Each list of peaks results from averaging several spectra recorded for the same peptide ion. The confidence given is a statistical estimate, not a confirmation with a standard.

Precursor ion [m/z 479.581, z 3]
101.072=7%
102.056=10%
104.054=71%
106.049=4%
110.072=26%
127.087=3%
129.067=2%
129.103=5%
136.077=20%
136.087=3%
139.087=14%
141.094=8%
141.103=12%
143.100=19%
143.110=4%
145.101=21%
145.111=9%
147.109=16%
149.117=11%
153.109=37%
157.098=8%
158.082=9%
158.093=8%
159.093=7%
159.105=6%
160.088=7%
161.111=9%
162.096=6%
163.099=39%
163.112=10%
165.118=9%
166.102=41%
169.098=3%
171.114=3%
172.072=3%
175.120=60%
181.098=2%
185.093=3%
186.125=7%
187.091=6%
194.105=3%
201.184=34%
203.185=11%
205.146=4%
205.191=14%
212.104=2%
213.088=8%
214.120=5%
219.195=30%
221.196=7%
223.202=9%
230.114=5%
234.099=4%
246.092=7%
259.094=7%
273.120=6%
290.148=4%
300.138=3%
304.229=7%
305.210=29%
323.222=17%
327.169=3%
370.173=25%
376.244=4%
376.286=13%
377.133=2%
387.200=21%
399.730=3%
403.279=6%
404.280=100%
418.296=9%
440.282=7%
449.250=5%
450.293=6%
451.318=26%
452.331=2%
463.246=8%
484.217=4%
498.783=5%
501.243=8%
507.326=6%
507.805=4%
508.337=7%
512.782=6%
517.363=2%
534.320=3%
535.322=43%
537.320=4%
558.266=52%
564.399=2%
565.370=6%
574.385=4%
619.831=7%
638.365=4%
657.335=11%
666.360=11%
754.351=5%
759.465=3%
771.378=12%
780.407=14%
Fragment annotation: y1 at 175.120; y2 at 290.148; y3 at 387.200; y3^2 at 194.105; y4 at 501.243; y5 at 558.266; y6 at 657.335; y7 at 771.378; b1 at 404.280; b2 at 535.322; b3 at 666.360; b4 at 780.407; y1-17 at 158.093; y2-17 at 273.120; y3-17 at 370.173; y4-17 at 484.217; y7-17 at 754.351; a1 at 376.286; a2 at 507.326; a3 at 638.365; int MMN at 377.133; immonium M at 104.054; intact tag at 305.210
Putative IDs:
- (+304.21)-VMMNVGNPDR (prob. 99%)
Modifications: an iTRAQ 8-plex tag on the N-terminus
Molecular formula: C52[13C]7H101N18[15N]O18S2
Calculated mass: 1435.7219 Da
Share of listed intensity explained: 42%
Cleavages seen: 9 of 9
Protein match: Phosphoenolpyruvate synthase (ppsA, P23538)
Position in protein: 486-495

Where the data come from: Biological source: Escherichia coli. Ion dissociation was performed by HCD.